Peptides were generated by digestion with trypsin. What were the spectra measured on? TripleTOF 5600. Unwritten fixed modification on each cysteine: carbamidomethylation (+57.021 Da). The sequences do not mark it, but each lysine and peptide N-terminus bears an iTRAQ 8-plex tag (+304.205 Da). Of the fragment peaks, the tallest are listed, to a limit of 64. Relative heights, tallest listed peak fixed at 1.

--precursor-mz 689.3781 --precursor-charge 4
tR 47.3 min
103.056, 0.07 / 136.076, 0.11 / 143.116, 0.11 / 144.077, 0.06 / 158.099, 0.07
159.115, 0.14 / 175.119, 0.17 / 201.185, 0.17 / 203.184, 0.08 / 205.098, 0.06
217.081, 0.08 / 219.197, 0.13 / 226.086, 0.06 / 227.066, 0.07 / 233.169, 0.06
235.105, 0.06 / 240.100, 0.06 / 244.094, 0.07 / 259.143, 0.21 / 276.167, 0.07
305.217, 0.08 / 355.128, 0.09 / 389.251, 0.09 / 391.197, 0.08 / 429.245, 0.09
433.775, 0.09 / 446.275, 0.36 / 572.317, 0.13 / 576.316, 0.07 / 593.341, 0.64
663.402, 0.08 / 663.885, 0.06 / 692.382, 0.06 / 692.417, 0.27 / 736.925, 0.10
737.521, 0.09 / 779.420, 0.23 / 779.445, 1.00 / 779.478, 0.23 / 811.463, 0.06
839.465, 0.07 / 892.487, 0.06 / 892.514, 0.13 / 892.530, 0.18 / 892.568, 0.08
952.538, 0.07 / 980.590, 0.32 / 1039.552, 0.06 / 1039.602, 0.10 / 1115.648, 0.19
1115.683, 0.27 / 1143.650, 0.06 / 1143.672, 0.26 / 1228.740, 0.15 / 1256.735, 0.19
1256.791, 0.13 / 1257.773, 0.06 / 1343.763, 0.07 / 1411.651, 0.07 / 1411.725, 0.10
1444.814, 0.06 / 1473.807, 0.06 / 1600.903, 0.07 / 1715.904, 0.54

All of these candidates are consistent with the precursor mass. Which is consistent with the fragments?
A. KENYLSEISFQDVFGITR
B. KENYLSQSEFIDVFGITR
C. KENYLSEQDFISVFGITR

Best fit: C

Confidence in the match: 99%
Matched peaks:
- 136.076: immonium Y
- 175.119: y1
- 205.098: int FG
- 217.081: int SE
- 244.094: int EN
- 259.143: y2-NH3
- 276.167: y2
- 389.251: y3
- 391.197: int NYL
- 429.245: y4-NH3
- 433.775: b2^2
- 446.275: y4
- 576.316: y5-NH3
- 593.341: y5
- 663.885: b6-NH3^2
- 692.417: y6
- 736.925: b7^2
- 737.521: b1
- 779.445: y7
- 892.530: y8
- 980.590: b3
- 1039.602: y9
- 1143.672: b4
- 1256.735: b5
- 1343.763: b6
- 1411.725: y12
- 1600.903: b8
- 1715.904: b9